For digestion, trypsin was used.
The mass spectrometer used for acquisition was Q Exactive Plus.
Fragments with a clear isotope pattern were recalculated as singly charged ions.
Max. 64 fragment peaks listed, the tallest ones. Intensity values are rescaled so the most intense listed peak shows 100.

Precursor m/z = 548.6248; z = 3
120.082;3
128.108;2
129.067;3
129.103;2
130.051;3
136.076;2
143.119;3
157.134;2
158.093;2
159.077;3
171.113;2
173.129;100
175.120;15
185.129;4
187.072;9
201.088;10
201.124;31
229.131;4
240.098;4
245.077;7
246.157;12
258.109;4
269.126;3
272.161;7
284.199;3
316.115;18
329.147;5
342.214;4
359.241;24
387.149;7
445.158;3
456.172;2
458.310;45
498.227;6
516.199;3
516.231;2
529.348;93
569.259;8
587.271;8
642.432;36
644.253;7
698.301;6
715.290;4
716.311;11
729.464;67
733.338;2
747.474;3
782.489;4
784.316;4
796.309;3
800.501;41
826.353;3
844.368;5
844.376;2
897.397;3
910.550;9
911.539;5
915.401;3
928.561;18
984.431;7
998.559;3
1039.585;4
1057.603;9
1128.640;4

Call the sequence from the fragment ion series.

The precursor's neutral mass is 1642.853 Da, given m/z 548.6248 and charge 3+.

y ions in order from the C-terminus, measured from water plus a proton (19.018):
y1 175.120: +156.102 = R
y2 246.157: +71.037 = A
y3 359.241: +113.084 = L/I
y4 458.310: +99.069 = V
y5 529.348: +71.038 = A
y6 642.432: +113.084 = L/I
y7 729.464: +87.032 = S
y8 800.501: +71.037 = A
y9 928.561: +128.060 = Q
y10 1057.603: +129.042 = E
y11 1128.640: +71.037 = A
The whole peptide (MH+) lies 515.22 above the last y ion, matching a stretch of undetermined residues

The b ions, taken from the N-terminus, build up from a proton (1.007):
b2 201.124: +200.117 = tentatively L/I + S, or T + V, order unknown
b3 272.161: +71.037 = A
b5 516.231: +244.070 = tentatively D + E, or M(+15.99) + P, order unknown
b6 587.271: +71.040 = A
b7 716.311: +129.040 = E
b8 844.368: +128.057 = Q
b9 915.401: +71.033 = A

Putting the steps together: [200.117 Da]A[244.070 Da]AEQASLAVLAR. This is not a full sequence. Mass does not tell L from I, so L stands for either.

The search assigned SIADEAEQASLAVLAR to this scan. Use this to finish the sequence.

200.117: SI, 200.116 by calculation
244.070: DE, 244.070 by calculation
The whole peptide comes to 1642.853 Da, against 1642.853 measured.

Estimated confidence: 0.99
Explained peaks:
175.120 y1
246.157 y2
359.241 y3
458.310 y4
529.348 y5
642.432 y6
729.464 y7
800.501 y8
928.561 y9
1057.603 y10
1128.640 y11
201.124 b2
272.161 b3
516.231 b5
587.271 b6
716.311 b7
844.368 b8
915.401 b9
158.093 y1-17
229.131 y2-17
342.214 y3-17
782.489 y8-18
910.550 y9-18
911.539 y9-17
1039.585 y10-18
569.259 b6-18
698.301 b7-18
826.353 b8-18
897.397 b9-18
984.431 b10-18
173.129 a2
143.119 int. AV-28
157.134 int. IA-28
159.077 int. AS
171.113 int. AV
185.129 int. IA
187.072 int. AD
201.088 int. EA
240.098 int. EQ-18
245.077 int. DE
258.109 int. EQ
284.199 int. LAV
316.115 int. ADE
329.147 int. AEQ
445.158 int. DEAE